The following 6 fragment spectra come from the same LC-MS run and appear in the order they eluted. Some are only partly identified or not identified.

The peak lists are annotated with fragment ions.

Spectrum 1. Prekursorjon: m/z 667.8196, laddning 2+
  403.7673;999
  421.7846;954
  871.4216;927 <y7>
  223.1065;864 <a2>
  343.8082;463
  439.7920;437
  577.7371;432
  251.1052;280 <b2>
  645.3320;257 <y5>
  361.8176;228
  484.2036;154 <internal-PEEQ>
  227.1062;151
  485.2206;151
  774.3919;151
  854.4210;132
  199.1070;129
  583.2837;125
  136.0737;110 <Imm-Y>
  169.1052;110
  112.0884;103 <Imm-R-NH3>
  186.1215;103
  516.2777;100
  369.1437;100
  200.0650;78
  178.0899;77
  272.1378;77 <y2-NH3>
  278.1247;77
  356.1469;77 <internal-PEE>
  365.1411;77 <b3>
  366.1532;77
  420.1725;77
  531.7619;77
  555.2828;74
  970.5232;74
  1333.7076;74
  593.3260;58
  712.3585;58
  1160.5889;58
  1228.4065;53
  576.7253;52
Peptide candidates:
1. SYNVPEEQVNR | highly likely, 90%
Modifications: none; Intensity explained: 34%; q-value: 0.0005; Protein: Secreted protein (Cgl1696, Q8NPW5)

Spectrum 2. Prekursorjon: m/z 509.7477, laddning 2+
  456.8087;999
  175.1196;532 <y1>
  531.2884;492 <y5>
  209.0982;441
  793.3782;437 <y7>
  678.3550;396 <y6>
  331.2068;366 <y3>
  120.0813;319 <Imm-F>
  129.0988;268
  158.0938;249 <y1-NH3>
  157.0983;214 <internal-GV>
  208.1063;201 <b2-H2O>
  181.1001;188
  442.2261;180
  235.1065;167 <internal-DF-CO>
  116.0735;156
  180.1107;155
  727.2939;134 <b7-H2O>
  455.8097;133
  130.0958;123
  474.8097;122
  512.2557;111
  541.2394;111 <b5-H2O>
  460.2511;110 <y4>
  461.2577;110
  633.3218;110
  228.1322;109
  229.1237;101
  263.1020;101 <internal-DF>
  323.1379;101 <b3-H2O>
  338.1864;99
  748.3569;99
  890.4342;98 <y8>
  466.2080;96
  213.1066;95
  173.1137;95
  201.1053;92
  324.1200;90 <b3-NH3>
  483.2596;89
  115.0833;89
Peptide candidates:
1. QPDFAEGVR | almost certain, 99%
Modifications: none; Intensity explained: 50%; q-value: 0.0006; Protein: 3-hydroxyisobutyryl-CoA hydrolase (Cgl0919, Q8NRX2)

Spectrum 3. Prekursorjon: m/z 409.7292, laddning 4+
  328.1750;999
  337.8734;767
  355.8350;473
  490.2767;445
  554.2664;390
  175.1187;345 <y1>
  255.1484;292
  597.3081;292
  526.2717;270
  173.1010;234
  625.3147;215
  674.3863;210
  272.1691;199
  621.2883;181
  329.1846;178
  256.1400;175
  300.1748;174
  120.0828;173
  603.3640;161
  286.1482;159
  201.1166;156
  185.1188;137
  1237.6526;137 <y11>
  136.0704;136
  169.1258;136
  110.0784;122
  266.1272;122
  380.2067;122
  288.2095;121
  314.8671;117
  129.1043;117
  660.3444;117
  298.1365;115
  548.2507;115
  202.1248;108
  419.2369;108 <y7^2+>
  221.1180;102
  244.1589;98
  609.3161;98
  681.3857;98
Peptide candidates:
1. VADLSLAEAGRHQIR | about even, 60%

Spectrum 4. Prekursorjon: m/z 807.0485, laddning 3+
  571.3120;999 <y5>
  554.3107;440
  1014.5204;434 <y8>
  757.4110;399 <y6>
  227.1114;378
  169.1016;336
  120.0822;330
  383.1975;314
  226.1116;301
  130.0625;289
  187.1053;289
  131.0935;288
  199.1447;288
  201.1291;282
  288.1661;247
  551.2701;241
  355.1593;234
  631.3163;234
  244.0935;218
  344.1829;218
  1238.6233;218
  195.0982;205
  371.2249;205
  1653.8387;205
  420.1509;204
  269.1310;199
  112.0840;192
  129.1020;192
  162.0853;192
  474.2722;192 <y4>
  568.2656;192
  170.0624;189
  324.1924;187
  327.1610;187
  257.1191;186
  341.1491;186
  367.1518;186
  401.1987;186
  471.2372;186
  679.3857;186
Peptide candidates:
1. GTLTENQQTMWDEKWPELGR | about even, 60%

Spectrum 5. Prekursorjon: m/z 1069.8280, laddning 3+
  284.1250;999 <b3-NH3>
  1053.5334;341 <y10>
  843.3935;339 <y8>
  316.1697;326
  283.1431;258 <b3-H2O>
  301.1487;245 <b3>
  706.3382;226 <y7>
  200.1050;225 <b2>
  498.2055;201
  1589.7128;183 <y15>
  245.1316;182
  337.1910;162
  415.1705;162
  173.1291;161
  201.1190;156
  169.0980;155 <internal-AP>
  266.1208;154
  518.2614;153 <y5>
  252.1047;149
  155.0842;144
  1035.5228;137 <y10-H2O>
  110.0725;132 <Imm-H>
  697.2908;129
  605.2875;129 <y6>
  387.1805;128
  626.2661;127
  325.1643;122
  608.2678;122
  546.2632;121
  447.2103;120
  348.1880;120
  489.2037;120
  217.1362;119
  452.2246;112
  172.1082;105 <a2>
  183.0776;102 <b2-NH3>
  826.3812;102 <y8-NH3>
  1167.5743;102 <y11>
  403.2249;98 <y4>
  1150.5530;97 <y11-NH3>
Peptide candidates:
1. QATVSAPADMTPFAMVSGDYNPIHTSDNAAK | highly likely, 90%
Modifications: none; Intensity explained: 57%; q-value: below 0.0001; Protein: 3-oxoacyl-(Acyl-carrier-protein) synthase (Cgl0836, Q8NS46)

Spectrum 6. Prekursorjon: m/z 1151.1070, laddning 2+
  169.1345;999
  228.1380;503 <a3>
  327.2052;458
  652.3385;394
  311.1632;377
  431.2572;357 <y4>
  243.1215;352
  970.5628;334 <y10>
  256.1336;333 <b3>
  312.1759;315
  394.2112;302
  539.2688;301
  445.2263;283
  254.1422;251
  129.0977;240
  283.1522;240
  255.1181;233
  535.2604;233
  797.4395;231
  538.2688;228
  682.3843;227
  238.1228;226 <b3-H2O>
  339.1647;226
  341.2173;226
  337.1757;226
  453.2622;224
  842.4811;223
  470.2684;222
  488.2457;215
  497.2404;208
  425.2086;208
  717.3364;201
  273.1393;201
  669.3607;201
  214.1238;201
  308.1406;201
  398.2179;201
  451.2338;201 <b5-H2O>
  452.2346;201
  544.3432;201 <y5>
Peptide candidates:
1. TGPVNTYGLGEIEAGANLLNVAK | about even, 60%

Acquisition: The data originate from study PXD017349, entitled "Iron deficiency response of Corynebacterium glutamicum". Species sampled: Corynebacterium glutamicum ATCC 13032. Cells disrupted by bead beating; soluble proteins digested in solution with trypsin; ultrafiltered through a 10 kDa filter; nanoLC-MS/MS shotgun (DDA) and SWATH-MS on a TripleTOF 6600. The peptides result from digestion with trypsin. Mass spectrometer: TripleTOF 6600.